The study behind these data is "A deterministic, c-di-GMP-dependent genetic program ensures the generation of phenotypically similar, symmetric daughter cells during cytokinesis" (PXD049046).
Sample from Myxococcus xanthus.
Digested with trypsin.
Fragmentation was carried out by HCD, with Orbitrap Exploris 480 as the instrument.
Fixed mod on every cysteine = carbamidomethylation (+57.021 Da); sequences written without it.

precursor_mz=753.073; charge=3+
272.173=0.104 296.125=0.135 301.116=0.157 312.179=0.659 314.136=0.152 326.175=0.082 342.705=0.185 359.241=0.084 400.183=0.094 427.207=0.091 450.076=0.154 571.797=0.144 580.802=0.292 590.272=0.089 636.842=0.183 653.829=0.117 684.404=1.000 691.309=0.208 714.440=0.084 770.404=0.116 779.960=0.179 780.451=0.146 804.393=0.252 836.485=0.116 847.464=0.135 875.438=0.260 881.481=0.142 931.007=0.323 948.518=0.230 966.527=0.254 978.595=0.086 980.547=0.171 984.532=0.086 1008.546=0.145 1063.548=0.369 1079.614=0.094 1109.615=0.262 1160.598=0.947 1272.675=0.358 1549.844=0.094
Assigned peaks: 296.125 -> PDT-H2O internal; 314.136 -> PDT internal; 342.705 -> y6^2; 359.241 -> y3; 571.797 -> y10-H2O^2; 580.802 -> y10^2; 684.404 -> y6; 770.404 -> b8; 847.464 -> y7; 948.518 -> y8; 966.527 -> b10-H2O; 984.532 -> b10; 1063.548 -> y9; 1079.614 -> b11-H2O; 1160.598 -> y10
Candidate: VGQSVGIELTLPDTYPVEALR
P(correct): 90%
Modified residues: none; Monoisotopic mass: 2256.2002 Da; Matched intensity: 48%; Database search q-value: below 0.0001; Source protein: Peptidylprolyl isomerase (BHS09_06050, A0AAE6FWN9); Observed mass: 2256.197 Da; Residues the ladder does not order: V1-E8, L9-T10, P16-E18, A19-R21
Further peaks fit a co-eluting peptide: DGQVVIRPIMYIALTYDHR, charge 3, m/z 754.07; its peaks: 301.116 -> b3; 312.179 -> y2; 400.183 -> b4; 427.207 -> y3; 590.272 -> y4; 875.438 -> y7; 1109.615 -> b10; 1272.675 -> b11